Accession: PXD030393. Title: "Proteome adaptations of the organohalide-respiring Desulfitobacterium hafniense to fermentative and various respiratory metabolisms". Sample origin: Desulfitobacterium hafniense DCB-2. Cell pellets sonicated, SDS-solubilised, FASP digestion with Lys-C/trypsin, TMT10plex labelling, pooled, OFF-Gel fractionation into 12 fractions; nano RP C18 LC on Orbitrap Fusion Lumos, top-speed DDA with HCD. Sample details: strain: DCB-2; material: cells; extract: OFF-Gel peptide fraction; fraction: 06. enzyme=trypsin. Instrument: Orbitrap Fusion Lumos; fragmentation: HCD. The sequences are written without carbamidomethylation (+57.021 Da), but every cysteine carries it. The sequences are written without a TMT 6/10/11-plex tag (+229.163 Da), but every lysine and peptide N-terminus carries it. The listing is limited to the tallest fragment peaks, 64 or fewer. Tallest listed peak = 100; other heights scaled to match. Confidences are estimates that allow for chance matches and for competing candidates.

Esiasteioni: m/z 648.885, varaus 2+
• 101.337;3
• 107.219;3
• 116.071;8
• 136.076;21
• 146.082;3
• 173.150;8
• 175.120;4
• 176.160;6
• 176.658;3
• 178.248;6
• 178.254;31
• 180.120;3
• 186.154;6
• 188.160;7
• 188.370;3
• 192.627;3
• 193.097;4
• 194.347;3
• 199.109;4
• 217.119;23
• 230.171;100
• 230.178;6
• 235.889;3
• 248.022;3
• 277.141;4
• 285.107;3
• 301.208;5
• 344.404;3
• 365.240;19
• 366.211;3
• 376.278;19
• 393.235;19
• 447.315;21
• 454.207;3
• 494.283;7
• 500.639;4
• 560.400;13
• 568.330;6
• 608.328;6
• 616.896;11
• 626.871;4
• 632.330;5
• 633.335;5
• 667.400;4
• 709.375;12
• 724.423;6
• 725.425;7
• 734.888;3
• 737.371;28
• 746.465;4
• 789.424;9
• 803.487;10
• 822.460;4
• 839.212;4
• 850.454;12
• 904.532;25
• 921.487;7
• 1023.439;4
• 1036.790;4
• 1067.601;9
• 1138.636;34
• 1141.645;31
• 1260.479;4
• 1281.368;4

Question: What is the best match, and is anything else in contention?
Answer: YTGGQ[+0.9840]IAK (confident)

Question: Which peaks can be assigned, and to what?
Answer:
230.171: whole tag
737.371: b(5)
904.532: y(7)
136.076: Y immonium
447.315: y(2)
393.235: b(1)
365.240: a(1)
376.278: y(1)
560.400: y(3)
709.375: a(5)
850.454: b(6)
803.487: y(6)
921.487: b(7)
494.283: b(2)
608.328: b(4)
746.465: y(5)
822.460: a(6)

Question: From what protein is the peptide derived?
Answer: L-lactate permease (Dhaf_3406, B8FPJ2), residues 291 to 298.

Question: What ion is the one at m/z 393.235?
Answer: The signal at m/z 393.235 is annotated b(1): the first residue (Y), charge 1+.

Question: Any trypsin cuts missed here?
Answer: Missed sites: 0.